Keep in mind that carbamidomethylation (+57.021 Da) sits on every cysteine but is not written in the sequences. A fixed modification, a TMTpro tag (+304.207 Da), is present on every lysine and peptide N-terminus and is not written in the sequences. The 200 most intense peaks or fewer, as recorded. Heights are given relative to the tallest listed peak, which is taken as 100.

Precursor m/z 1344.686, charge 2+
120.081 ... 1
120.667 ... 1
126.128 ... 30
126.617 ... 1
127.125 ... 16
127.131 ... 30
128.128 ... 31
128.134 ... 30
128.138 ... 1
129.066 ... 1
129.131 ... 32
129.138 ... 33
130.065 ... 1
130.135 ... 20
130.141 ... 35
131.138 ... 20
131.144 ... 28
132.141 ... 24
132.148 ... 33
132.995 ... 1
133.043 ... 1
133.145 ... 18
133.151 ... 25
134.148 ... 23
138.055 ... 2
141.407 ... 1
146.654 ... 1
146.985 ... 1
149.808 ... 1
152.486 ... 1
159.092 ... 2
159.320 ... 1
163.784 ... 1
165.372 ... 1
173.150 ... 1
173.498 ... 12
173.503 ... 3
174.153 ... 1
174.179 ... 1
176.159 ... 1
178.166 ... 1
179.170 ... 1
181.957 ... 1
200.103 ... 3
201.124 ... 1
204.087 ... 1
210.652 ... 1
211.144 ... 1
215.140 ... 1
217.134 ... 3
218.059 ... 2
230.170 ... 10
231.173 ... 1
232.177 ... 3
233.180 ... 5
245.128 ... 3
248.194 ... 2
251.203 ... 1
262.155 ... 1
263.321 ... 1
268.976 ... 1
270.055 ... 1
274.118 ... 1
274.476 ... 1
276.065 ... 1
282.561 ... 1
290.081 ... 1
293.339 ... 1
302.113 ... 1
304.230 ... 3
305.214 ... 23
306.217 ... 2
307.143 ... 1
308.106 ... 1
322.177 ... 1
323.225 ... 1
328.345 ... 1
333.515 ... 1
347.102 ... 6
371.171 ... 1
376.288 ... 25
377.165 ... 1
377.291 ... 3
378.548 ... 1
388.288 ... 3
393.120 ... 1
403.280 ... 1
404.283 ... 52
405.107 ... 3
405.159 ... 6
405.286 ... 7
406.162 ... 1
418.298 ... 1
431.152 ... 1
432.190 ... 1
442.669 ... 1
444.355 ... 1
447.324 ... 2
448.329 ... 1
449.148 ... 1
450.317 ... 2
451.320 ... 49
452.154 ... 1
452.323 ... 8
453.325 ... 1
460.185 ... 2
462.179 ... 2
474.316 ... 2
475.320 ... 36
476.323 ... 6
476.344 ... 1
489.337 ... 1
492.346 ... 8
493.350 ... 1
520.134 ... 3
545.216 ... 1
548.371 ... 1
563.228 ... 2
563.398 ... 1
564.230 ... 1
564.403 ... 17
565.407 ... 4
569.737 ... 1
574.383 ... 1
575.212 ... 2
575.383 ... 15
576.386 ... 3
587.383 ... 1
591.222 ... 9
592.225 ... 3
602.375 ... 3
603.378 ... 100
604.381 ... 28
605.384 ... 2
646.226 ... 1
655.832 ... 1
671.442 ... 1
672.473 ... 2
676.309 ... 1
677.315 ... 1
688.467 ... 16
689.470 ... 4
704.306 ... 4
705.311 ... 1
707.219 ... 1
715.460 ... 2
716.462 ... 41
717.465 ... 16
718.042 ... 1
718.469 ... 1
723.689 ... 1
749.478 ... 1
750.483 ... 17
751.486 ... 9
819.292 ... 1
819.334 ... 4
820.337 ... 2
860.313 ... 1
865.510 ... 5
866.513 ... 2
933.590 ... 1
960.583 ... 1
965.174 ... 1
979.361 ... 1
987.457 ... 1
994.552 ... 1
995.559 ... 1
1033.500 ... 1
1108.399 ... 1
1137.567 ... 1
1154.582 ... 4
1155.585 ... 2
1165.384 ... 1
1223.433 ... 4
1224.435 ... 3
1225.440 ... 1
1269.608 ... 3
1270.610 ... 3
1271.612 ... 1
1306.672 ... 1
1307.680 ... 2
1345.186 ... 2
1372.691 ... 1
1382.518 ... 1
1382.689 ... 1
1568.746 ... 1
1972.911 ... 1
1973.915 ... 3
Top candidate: VAQIPFCGEIDCEDWIK [99%]
Modified residues: only the fixed ones
Elemental formula: C108[13C]14H188N24[15N]4O35S2
Calculated mass: 2687.3584 Da
Matched intensity: 87%
Bond coverage: 14 of 16
Precursor neutral mass: 2687.357 Da
Marked peaks: 120.081 imm. F | 126.128 reporter | 127.125 reporter | 127.131 reporter | 128.128 reporter | 128.134 reporter | 128.138 reporter | 129.131 reporter | 129.138 reporter | 130.135 reporter | 130.141 reporter | 131.138 reporter | 131.144 reporter | 132.141 reporter | 132.148 reporter | 133.043 imm. C(cam) | 133.145 reporter | 133.151 reporter | 134.148 reporter | 159.092 imm. W | 200.103 internal-AQ | 211.144 internal-IP | 217.134 internal-PF-CO | 218.059 internal-CG | 245.128 internal-PF | 274.118 internal-DW-CO | 276.065 internal-DC | 290.081 internal-CE | 302.113 internal-DW | 305.214 tag ion | 306.217 tag ion M+1 | 308.106 internal-FC | 347.102 internal-CGE | 376.288 a_1 | 377.291 a_1 M+1 | 404.283 b_1 | 405.107 internal-DCE | 405.159 internal-PFC | 405.286 b_1 M+1 | 406.162 internal-PFC M+1 | 431.152 internal-EDW | 447.324 a_2 | 448.329 a_2 M+1 | 451.320 y_1 | 452.323 y_1 M+1 | 453.325 y_1 M+2 | 460.185 internal-CGEI | 462.179 internal-PFCG | 475.320 b_2 | 476.323 b_2 M+1 | 520.134 internal-DCED | 564.403 y_2 | 565.407 y_2 M+1 | 575.383 a_3 | 576.386 a_3 M+1 | 591.222 internal-PFCGE | 592.225 internal-PFCGE M+1 | 603.378 b_3 | 604.381 b_3 M+1 | 605.384 b_3 M+2 | 688.467 a_4 | 689.470 a_4 M+1 | 704.306 internal-PFCGEI | 705.311 internal-PFCGEI M+1 | 716.462 b_4 | 717.465 b_4 M+1 | 718.469 b_4 M+2 | 750.483 y_3 | 751.486 y_3 M+1 | 865.510 y_4 | 866.513 y_4 M+1 | 960.583 b_6 | 994.552 y_5 | 995.559 y_5 M+1 | 1154.582 y_6 | 1155.585 y_6 M+1 | 1269.608 y_7 | 1270.610 y_7 M+1 | 1271.612 y_7 M+2 | 1306.672 b_9 | 1307.680 b_9 M+1 | 1382.689 y_8 | 1568.746 y_10 | 1972.911 y_13

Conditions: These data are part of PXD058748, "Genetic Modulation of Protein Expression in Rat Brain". Sample: Rattus norvegicus. Digestion was done with trypsin. Measured on Orbitrap Fusion (HCD).